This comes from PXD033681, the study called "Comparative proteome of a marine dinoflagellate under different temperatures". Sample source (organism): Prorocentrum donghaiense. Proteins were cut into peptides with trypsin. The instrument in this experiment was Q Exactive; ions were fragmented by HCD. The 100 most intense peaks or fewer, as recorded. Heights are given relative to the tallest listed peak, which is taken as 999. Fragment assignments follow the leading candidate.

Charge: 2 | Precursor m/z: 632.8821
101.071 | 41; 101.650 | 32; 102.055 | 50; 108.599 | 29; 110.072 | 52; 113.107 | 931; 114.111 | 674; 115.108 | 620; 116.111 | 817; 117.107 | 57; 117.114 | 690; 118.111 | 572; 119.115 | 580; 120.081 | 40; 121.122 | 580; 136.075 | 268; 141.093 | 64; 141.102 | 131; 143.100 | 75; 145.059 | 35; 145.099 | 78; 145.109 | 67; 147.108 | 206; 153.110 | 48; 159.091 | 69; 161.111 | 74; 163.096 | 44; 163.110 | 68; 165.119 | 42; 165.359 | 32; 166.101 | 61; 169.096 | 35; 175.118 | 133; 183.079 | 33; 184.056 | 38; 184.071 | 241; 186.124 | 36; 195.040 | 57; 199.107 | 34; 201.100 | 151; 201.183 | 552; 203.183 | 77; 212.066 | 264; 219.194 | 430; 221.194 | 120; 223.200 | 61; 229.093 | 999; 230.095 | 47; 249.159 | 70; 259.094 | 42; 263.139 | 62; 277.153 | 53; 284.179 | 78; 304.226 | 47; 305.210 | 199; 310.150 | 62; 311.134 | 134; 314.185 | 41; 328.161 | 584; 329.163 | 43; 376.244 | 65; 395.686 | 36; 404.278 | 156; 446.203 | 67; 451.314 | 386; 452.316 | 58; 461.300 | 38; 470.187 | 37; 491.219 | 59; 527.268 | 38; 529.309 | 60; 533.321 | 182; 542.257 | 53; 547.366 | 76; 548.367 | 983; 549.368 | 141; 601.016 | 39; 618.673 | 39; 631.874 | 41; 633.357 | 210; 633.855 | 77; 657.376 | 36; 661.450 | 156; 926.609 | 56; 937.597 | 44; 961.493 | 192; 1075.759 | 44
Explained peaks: 113.107 -> tag reporter, 114.111 -> tag reporter, 115.108 -> tag reporter, 116.111 -> tag reporter, 117.107 -> tag reporter, 117.114 -> tag reporter, 118.111 -> tag reporter, 119.115 -> tag reporter, 121.122 -> tag reporter, 136.075 -> imm Y, 201.100 -> a2, 212.066 -> b2-17, 229.093 -> b2, 230.095 -> b2 iso1, 249.159 -> int. YL-28, 263.139 -> int. VY, 277.153 -> int. YL, 305.210 -> cleaved tag, 310.150 -> b3-18, 311.134 -> b3-17, 328.161 -> b3, 329.163 -> b3 iso1, 451.314 -> y1, 452.316 -> y1 iso1, 491.219 -> b4, 548.367 -> y2, 549.368 -> y2 iso1, 661.450 -> y3, 937.597 -> y5
Match: NNVYLLPK[iTRAQ8plex], probability 0.99
Modified residues: an iTRAQ 8-plex tag on K8
Calculated monoisotopic mass: 1263.7494 Da
Mass error: +0.2 ppm
Matched intensity: 68%
Neutral mass: 1263.750 Da
Order not shown by the fragments: none